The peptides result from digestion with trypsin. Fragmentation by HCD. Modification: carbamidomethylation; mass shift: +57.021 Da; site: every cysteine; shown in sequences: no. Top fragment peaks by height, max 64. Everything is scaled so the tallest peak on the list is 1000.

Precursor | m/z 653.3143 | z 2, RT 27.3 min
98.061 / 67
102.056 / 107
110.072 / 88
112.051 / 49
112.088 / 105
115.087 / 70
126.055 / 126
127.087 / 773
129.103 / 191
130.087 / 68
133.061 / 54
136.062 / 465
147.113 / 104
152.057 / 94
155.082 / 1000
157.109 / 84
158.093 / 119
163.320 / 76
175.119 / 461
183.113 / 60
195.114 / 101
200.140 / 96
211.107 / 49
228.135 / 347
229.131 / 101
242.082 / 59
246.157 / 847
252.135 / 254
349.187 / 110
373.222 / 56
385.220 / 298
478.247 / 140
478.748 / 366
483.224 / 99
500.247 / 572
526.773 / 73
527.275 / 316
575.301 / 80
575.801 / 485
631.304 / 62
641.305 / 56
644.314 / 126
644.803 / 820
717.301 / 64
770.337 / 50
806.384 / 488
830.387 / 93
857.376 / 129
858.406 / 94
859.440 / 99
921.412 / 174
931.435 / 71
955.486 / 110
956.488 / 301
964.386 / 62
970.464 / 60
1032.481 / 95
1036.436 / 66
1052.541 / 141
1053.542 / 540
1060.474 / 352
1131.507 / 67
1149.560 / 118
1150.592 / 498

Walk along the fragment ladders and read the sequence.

Neutral mass 1304.614 Da (precursor m/z 653.3143, 2+).

For the y series, read from the C-terminus and start from water plus a proton (19.018):
y1 175.119: +156.101 = R
y2 246.157: +71.038 = A
y 806.384: +560.227 = a stretch of undetermined residues
y 921.412: +115.028 = D
y 1036.436: +115.024 = D
The whole peptide (MH+) lies 269.19 above the last y ion, matching possibly L/I + R (order not shown)

b ladder from the N-terminus, baseline proton = 1.007:
b 385.220: +384.213 = a stretch of undetermined residues
b 500.247: +115.027 = D
b 717.301: +217.054 = possibly C(+57.02) + G (order not shown)
b 830.387: +113.086 = L/I
b 931.435: +101.048 = T
b 1060.474: +129.039 = E
b 1131.507: +71.033 = A
From the last b ion up to MH+ less water: 156.10 = R

The steps fix [gap 269.19]DD[gap 217.054]LTEAR, where a mass stands for residues that they leave open. I and L are not distinguished.

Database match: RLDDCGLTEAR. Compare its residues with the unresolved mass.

269.19 = RL (calculated 269.185)
217.054 = C[Carbamidomethyl]G (calculated 217.052)
Calculated mass 1304.614 Da; observed 1304.614 Da.

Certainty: confident
What each peak is:
175.12 → y1
246.16 → y2
806.38 → y7
921.41 → y8
1036.44 → y9
385.22 → b3
500.25 → b4
717.30 → b6
830.39 → b7
931.44 → b8
1060.47 → b9
1131.51 → b10
157.11 → y1-H2O
158.09 → y1-NH3
229.13 → y2-NH3
483.22 → b4-NH3
1032.48 → a9
644.31 → p-H2O^2+
644.80 → p-NH3^2+
102.06 → E immonium
112.09 → R-NH3 immonium